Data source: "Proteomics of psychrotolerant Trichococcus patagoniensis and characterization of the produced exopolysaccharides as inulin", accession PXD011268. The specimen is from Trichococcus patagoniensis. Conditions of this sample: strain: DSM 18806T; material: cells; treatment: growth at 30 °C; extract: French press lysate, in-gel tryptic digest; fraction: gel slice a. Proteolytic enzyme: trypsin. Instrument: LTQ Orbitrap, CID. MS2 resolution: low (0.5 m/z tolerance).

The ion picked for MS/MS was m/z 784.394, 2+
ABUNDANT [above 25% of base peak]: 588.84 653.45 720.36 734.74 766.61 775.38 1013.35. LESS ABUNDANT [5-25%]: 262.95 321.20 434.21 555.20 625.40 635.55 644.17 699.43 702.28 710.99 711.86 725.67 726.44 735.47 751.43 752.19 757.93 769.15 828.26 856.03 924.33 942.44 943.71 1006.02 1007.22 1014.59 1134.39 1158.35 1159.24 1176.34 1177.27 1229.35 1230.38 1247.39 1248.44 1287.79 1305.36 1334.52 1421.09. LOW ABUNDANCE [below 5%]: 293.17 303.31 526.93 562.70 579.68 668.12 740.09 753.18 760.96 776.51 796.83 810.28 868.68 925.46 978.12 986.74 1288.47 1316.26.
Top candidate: VYEYANEHKISSK (prob. 99%)
Mods: none
Intensity explained: 67%
Neutral mass: 1566.773 Da
Order not fixed by the main ion series: S12-K13
Identified fragments: 262.95 [b2]; 321.20 [y3]; 434.21 [y4]; 526.93 [a4]; 555.20 [b4]; 588.84 [y10++]; 644.17 [y11-H2O++]; 653.45 [y11++]; 699.43 [y6]; 725.67 [y12-H2O++]; 734.74 [y12++]; 740.09 [b6]; 775.38 [parent-H2O++]; 810.28 [y7-H2O]; 828.26 [y7]; 924.33 [y8-H2O]; 925.46 [y8-H2O isotope]; 942.44 [y8]; 1006.02 [b8]; 1007.22 [b8 isotope]; 1013.35 [y9]; 1134.39 [b9]; 1158.35 [y10-H2O]; 1176.34 [y10]; 1177.27 [y10 isotope]; 1229.35 [b10-H2O]; 1247.39 [b10]; 1248.44 [b10 isotope]; 1288.47 [y11-NH3]; 1305.36 [y11]; 1334.52 [b11]